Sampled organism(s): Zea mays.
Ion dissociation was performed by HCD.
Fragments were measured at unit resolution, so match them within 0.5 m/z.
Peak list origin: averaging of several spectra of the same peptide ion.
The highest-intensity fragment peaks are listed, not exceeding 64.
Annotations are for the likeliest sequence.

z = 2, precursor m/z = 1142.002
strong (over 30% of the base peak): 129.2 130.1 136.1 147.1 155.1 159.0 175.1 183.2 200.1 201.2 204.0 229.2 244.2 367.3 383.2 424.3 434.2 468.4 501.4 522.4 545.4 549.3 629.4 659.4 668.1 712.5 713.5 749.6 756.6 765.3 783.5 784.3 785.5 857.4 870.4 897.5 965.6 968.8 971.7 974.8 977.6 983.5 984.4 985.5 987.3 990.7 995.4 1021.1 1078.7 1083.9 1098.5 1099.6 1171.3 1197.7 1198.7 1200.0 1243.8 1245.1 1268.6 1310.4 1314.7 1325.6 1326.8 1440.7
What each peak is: y1 +K (147.1), y2 +G (204.0), y4 +DD (434.2), y5 +D (549.3), y7 +AY (783.5), y8 +S (870.4), y9 +L (983.5), y10 +D (1098.5), y11 +V (1197.7), y12 +A (1268.6), y13 +G (1325.6), y14 +D (1440.7), y19^2+ (977.6), y20^2+ +S (1021.1), y1-18 (129.2), b5-18 (522.4), y6 or b7 (712.5), imm(Y) (136.1), y7 iso1 (784.3), y10 iso1 (1099.6)
Likeliest peptide: ELSPLGDMDGAVDLSAYDDDGK
Estimated confidence: 0.99
Modifications: none
Calculated monoisotopic mass: 2281.9896 Da
Cleavages seen: 14 of 21
Residues the ladder does not order: E1-L2, P4-M8, A16-Y17